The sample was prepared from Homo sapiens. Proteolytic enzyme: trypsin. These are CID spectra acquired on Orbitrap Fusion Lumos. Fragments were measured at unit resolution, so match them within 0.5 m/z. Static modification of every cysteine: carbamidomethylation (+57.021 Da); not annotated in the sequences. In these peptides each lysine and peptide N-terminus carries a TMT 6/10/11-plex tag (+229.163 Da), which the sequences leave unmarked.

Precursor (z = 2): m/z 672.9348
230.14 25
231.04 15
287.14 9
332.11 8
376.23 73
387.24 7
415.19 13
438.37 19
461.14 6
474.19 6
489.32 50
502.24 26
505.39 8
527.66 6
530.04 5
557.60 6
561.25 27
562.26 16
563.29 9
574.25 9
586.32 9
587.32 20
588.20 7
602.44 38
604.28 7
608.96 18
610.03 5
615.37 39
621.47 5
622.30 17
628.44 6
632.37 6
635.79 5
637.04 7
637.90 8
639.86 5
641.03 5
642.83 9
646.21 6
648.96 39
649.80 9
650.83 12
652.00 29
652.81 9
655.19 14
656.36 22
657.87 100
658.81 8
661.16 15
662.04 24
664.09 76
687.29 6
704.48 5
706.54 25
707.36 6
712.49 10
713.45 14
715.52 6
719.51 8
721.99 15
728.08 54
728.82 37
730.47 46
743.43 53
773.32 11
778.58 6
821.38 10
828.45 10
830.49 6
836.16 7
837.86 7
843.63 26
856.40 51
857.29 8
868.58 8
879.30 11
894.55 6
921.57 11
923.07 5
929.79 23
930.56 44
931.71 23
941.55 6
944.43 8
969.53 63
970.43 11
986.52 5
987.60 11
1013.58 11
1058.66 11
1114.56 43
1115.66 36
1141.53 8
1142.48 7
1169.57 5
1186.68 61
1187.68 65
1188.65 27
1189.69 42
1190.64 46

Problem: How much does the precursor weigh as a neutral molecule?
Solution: Taking the proton mass 1.00728 off the m/z and then multiplying by 2 gives 1343.855 Da.

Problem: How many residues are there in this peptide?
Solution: It contains 8 residues.

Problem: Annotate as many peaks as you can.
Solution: y1 (376.23) | y2 (489.32) | y3 (602.44) | y4 (730.47) | y5 (843.63) | y6 (930.56) | y7 (1058.66) | b1 (287.14) | b2 (415.19) | b3 (502.24) | b4 (615.37) | b5 (743.43) | b6 (856.40) | b7 (969.53) | y4-NH3 (713.45) | a2 (387.24) | a3 (474.19) | a4 (587.32) | a6 (828.45) | a7 (941.55) | p-H2O 2+ (664.09) | b6 iso1 (857.29) | y6 iso1 (931.71) | b7 iso1 (970.43)

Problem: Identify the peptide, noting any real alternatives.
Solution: GQSLQLLK
Conf.: 99%